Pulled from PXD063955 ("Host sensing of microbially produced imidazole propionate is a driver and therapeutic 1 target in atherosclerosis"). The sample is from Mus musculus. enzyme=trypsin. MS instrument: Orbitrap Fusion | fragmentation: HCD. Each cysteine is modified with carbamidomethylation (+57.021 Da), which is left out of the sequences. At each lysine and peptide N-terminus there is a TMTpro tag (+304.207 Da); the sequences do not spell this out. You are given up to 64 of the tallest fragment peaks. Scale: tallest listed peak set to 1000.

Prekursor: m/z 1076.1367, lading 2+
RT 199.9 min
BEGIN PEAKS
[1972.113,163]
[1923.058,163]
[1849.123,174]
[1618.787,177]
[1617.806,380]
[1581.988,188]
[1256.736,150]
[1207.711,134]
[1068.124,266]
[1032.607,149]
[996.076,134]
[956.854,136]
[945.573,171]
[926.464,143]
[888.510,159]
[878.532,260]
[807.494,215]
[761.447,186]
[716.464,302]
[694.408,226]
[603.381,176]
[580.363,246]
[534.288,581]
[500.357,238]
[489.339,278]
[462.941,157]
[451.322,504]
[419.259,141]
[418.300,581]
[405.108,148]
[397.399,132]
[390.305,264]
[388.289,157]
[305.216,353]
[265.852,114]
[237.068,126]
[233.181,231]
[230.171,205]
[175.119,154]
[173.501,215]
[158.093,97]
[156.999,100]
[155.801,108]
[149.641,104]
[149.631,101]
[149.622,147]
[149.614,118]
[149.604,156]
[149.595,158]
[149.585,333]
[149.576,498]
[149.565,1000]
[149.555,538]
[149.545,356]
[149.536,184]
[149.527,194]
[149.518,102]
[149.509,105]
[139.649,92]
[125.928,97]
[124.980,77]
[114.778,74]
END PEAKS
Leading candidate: LANLTQSQIALNEK
How sure: 99%
Lower-ranked matches: none close
Monoisotopic mass: 2150.2556 Da
Intensity explained: 27%
Cleavages seen: 11 of 13
Taxon: Mus musculus
Cleavage: one end was not made by the enzyme
Order taken from the database: T5-Q6, Q8-I9
Fragment assignments:
b1	418.300
y1	451.322
tag ion	305.216
b4	716.464
b2	489.339
a1	390.305
y5	878.532
y2	580.363
y3	694.408
y4	807.494
b3	603.381
b6	945.573
b7	1032.607